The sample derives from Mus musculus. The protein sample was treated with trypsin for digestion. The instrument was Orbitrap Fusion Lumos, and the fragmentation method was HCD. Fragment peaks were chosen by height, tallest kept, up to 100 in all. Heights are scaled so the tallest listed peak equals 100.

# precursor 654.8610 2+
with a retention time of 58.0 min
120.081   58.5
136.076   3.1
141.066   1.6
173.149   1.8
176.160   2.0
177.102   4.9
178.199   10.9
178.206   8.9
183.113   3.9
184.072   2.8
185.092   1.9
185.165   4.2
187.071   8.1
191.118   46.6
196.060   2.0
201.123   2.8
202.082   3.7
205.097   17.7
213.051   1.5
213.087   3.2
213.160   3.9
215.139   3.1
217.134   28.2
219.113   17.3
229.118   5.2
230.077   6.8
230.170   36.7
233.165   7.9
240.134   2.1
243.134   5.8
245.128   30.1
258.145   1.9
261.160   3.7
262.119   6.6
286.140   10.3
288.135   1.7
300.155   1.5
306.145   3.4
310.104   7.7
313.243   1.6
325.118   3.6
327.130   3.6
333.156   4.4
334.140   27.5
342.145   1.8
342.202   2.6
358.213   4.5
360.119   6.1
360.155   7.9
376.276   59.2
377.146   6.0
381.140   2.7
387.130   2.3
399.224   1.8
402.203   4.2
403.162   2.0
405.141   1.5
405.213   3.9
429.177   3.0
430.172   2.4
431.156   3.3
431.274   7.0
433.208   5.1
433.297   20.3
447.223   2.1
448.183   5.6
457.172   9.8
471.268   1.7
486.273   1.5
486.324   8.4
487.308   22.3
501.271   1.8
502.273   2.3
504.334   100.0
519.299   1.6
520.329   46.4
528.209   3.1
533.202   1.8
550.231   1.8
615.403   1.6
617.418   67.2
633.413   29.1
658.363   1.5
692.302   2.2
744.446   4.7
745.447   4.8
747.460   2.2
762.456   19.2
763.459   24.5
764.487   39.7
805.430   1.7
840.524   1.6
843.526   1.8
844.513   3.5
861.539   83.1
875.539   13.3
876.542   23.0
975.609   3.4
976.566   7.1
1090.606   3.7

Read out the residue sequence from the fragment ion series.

The neutral mass calculated from the precursor m/z 654.8610 and charge 2+ is 1307.707 Da.

y series, C-terminal end first, starting from the mass of water plus a proton (19.018):
y1 376.276: +357.258 = K(+229.16)
y2 504.334: +128.058 = Q
y3 617.418: +113.084 = L/I
y4 764.487: +147.069 = F
y5 861.539: +97.052 = P
y6 976.566: +115.027 = D
y7 1090.606: +114.040 = N
From the last y ion to the intact peptide (MH+): 218.11 = a gap, perhaps A + F

The b-ion series, read from the N-terminus, with a start of 1.007 (one proton):
b2 219.113: +218.106 = a gap, perhaps A + F
b3 333.156: +114.043 = N
b4 448.183: +115.027 = D
b6 692.302: +244.119 = a gap, perhaps F + P, or L/I + M
Step from the final b ion to the whole peptide (MH+ - H2O): 598.40 = a gap, not read here

So far the sequence reads [gap 218.106]NDPFLQK(tmt), with masses in place of the unread parts. Leu and Ile weigh the same, so both are written L.

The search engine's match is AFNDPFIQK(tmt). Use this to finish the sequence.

218.106: AF, 218.106 by calculation
The peptide's calculated mass is 1307.708 Da.

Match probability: 99%
Peaks accounted for: 504.334 = y2, 861.539 = y5, 617.418 = y3, 376.276 = y1, 120.081 = immonium F, 191.118 = a2, 764.487 = y4, 230.170 = intact tag, 245.128 = internal PF, 217.134 = internal PF-CO, 487.308 = y2-NH3, 219.113 = b2, 486.324 = y2-H2O, 360.155 = internal DPF, 233.165 = internal FI-CO, 976.566 = y6, 431.274 = y5++, 230.077 = internal ND, 262.119 = internal FN, 377.146 = internal FND, 448.183 = b4, 358.213 = internal PFI, 333.156 = b3, 202.082 = internal ND-CO, 261.160 = internal FI, 1090.606 = y7, 327.130 = internal NDP, 844.513 = y5-NH3, 431.156 = b4-NH3, 213.087 = internal DP, 528.209 = b5-NH3, 430.172 = b4-H2O, 747.460 = y4-NH3, 692.302 = b6, 185.092 = internal DP-CO, 486.273 = internal PFIQ